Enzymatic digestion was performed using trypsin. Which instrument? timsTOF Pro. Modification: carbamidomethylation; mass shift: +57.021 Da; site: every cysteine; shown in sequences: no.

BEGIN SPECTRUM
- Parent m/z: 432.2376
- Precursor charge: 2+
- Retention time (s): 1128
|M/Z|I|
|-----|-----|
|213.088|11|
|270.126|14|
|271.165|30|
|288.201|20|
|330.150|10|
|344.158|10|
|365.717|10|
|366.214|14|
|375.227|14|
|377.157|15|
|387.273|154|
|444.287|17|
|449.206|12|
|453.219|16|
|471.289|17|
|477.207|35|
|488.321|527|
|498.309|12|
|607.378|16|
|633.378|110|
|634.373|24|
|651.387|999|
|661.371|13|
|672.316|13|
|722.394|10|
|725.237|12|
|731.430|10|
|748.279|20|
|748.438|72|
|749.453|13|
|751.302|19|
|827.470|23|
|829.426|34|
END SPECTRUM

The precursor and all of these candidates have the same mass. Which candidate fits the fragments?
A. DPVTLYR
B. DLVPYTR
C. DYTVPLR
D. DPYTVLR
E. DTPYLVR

The answer is D, DPYTVLR. Count of matched b and y ions: 3 for A, 1 for B, 2 for C, 6 for D and 3 for E.

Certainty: very high, 99%
Identified fragments: 213.088: b2, 288.201: y2, 365.717: y6-H2O(2+), 387.273: y3, 488.321: y4, 633.378: y5-H2O, 651.387: y5, 748.438: y6